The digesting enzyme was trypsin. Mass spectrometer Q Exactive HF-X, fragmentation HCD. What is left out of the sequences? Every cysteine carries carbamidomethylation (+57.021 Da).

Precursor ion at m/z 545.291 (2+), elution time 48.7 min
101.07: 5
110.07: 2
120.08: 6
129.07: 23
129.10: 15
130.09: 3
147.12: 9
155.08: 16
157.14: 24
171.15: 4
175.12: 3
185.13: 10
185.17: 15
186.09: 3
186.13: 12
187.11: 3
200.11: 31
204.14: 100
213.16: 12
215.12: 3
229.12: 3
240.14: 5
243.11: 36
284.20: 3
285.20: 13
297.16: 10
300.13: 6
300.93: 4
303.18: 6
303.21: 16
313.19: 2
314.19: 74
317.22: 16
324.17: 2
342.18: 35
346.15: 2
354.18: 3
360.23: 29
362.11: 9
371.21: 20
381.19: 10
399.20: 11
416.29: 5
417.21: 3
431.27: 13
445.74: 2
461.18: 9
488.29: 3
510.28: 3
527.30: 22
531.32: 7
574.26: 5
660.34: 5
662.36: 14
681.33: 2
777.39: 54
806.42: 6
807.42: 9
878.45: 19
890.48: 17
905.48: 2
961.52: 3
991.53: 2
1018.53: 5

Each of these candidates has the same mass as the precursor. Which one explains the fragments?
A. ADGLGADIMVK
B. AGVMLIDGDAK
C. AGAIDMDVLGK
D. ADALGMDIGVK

The answer is AGAIDMDVLGK, option C.

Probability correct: 0.99
What each peak is: {"a2": 101.07, "b2": 129.07, "y1-18": 129.10, "y1-17": 130.09, "y1": 147.12, "y2-18": 186.13, "y2-17": 187.11, "b3": 200.11, "y2": 204.14, "a4": 285.20, "b4": 313.19, "y3": 317.22, "internal MDV": 346.15, "internal DMD": 362.11, "y4": 416.29, "y8^2": 445.74, "internal DMDV": 461.18, "y5": 531.32, "y6": 662.36, "y7": 777.39, "y8": 890.48, "y9": 961.52, "y10": 1018.53}